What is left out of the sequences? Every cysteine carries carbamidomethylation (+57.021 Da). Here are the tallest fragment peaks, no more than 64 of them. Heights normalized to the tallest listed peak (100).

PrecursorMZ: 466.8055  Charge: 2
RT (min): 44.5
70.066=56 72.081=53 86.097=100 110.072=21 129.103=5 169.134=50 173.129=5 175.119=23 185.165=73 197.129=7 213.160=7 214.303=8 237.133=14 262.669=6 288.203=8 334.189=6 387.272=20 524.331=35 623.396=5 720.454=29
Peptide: VIPVHVLR, probability 85%; VLPVHVLR, probability 10%
Mass alone cannot separate the I and L versions.
Elemental formula: C44H77N13O9
Precursor error: -0.3 ppm
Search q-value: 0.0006
Precursor neutral mass: 931.596 Da
Residues whose order the peaks leave open: V1-I2
Peak identities for the leading candidate:
- immonium P, 70.066
- immonium V, 72.081
- immonium L/I, 86.097
- immonium H, 110.072
- internal PV-CO, 169.134
- y1+, 175.119
- a2+, 185.165
- internal PV, 197.129
- b2+, 213.160
- internal VH, 237.133
- y4++, 262.669
- y2+, 288.203
- internal PVH, 334.189
- y3+, 387.272
- y4+, 524.331
- y5+, 623.396
- y6+, 720.454

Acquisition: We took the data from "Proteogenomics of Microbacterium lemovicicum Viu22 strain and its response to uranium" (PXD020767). Taxon: Microbacterium sp. LEw-1055. Conditions of this sample: strain: Viu22. Digestion enzyme: trypsin. Note that the instrument was Q Exactive HF.